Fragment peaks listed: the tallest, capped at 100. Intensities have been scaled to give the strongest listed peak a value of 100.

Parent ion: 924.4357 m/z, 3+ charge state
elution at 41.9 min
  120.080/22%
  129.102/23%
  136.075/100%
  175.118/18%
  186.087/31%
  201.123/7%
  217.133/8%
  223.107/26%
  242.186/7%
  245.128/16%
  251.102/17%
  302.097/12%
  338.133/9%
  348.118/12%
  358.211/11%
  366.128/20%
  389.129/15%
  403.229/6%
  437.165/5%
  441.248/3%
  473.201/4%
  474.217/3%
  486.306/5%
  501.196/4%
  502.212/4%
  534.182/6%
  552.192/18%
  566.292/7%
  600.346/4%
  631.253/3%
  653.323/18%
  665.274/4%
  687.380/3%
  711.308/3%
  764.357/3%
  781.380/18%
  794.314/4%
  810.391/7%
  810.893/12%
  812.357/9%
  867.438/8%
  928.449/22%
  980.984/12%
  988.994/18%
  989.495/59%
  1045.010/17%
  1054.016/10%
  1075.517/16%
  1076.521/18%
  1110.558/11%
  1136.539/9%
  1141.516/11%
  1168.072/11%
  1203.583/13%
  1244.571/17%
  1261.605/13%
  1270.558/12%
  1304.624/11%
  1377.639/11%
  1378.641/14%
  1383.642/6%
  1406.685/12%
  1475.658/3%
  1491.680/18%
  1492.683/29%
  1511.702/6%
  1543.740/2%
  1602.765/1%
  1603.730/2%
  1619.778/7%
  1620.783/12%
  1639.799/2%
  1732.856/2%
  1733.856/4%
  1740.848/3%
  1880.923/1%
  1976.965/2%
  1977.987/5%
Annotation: 175.118 y1 +R, 403.229 y3 +VE, 566.292 y4 +Y, 653.323 y5 +S, 781.380 y6 +Q, 928.449 y7 +F, 1075.517 y8 +F, 1203.583 y9 +Q, 1377.639 y11 +SS, 1492.683 y12 +N(deam), 1620.783 y13 +K, 810.893 y13²⁺, 1733.856 y14 +L, 867.438 y14²⁺, 1880.923 y15 +F, 1977.987 y16 +P, 989.495 y16²⁺, 1054.016 y17²⁺ +E, 1110.558 y18²⁺ +I, 1168.072 y19²⁺ +D, 1304.624 y22²⁺ +SDA, 251.102 b2 +YS, 366.128 b3 +D, 437.165 b4 +A, 552.192 b5 +D, 665.274 b6 +I, 794.314 b7 +E, 764.357 y6-NH3, 1475.658 y12-NH3, 1602.765 y13-H2O, 1603.730 y13-NH3, 980.984 y16-NH3²⁺, 1045.010 y17-H2O²⁺, 348.118 b3-H2O, 534.182 b5-H2O, 1261.605 b11-H2O, 223.107 a2, 338.133 a3, 217.133 int(PF-CO), 242.186 int(LK), 245.128 int(PF), 302.097 int(DAD), 358.211 int(PFL), 389.129 int(SDAD), 486.306 int(PFLK), 120.080 imm. F, 136.075 imm. Y, 1076.521 y8 13C, 1378.641 y11 13C
Candidate: YSDADIEPFLKN(deam)SSQFFQSYVER
Conf.: 60%

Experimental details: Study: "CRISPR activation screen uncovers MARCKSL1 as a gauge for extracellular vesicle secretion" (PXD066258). organism=Homo sapiens. The protein sample was treated with trypsin for digestion. Fragmentation = HCD.